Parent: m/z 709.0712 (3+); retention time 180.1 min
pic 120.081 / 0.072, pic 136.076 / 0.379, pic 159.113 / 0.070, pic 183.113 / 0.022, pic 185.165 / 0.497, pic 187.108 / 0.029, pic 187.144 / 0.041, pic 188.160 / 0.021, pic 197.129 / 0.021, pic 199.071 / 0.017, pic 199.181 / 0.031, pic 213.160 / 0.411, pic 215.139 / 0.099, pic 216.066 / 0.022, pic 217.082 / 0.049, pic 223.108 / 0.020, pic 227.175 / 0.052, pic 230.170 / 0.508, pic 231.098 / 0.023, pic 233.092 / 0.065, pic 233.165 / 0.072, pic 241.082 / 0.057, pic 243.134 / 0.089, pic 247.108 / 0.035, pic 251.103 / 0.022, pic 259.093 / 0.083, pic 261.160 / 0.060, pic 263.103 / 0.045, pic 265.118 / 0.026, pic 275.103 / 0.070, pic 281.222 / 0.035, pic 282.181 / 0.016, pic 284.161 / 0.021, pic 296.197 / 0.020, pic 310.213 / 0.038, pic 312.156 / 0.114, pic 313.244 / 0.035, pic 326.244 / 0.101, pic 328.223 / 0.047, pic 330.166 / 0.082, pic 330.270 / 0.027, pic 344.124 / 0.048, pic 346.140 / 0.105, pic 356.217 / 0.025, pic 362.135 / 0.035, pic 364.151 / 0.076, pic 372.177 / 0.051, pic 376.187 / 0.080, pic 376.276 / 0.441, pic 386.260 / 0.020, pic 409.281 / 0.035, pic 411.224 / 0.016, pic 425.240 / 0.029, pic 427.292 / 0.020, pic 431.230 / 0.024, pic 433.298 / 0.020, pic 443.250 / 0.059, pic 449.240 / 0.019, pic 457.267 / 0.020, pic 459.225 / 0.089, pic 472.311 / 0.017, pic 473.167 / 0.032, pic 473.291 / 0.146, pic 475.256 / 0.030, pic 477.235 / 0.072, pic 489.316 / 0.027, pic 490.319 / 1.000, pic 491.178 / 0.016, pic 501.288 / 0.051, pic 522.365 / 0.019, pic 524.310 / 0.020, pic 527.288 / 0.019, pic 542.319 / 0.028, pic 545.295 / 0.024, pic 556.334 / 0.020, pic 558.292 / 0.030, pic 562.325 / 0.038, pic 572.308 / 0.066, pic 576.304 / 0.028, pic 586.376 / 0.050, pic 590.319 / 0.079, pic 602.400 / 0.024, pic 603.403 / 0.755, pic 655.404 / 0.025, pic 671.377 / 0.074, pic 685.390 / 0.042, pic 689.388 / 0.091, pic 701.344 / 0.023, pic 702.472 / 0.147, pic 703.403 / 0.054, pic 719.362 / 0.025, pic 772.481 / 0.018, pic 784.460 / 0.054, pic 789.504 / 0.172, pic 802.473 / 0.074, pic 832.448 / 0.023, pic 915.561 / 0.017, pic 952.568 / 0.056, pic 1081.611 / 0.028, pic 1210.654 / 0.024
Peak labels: 376.276 -> y1; 490.319 -> y2; 603.403 -> y3; 702.472 -> y4; 789.504 -> y5; 952.568 -> y6; 1081.611 -> y7; 1210.654 -> y8; 213.160 -> b2; 326.244 -> b3; 689.388 -> b6; 802.473 -> b7; 915.561 -> b8; 472.311 -> y2-18; 473.291 -> y2-17; 586.376 -> y3-17; 772.481 -> y5-17; 671.377 -> b6-18; 784.460 -> b7-18; 185.165 -> a2; 703.403 -> precursor-17(3+); 159.113 -> internal SV-28; 187.108 -> internal SV; 187.144 -> internal TL-28; 197.129 -> internal TL-18; 199.071 -> internal DT-18; 199.181 -> internal LL-28; 215.139 -> internal TL; 217.082 -> internal DT; 223.108 -> internal YS-28; 227.175 -> internal LL; 231.098 -> internal EE-28; 233.092 -> internal YS-18; 233.165 -> internal LF-28; 241.082 -> internal EE-18; 243.134 -> internal LE; 251.103 -> internal YS; 259.093 -> internal EE; 261.160 -> internal LF; 263.103 -> internal FD; 310.213 -> internal TLL-18; 312.156 -> internal DTL-18; 328.223 -> internal TLL; 330.166 -> internal DTL; 346.140 -> internal FDT-18; 356.217 -> internal LLE; 364.151 -> internal FDT; 372.177 -> internal LEE; 376.187 -> internal LFD; 443.250 -> internal DTLL; 457.267 -> internal TLLE; 475.256 -> internal VLFD; 477.235 -> internal LFDT; 120.081 -> F immonium; 136.076 -> Y immonium; 230.170 -> cleaved tag
Potential peptides:
1. IVLFDTLLEEYSVLNK[TMT6plex]	0.99
Modified residues: a TMT 6/10/11-plex tag on K16 | Bond coverage: 12 of 15 | Protein match: CAAX prenyl protease 1 homolog (ZMPSTE24, O75844) | Species: Homo sapiens | Order not fixed by the main ion series: I1-V2, F4-T6

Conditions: The sample was sourced from Homo sapiens. Sample conditions: material: lung tissue; clinical group: never-smoker lung adenocarcinoma without EGFR or ALK alteration; extract: tryptic peptides, high-pH reversed-phase fraction, global proteome; fraction: 4. The protein sample was treated with trypsin for digestion. Instrument and fragmentation method: Q Exactive, HCD.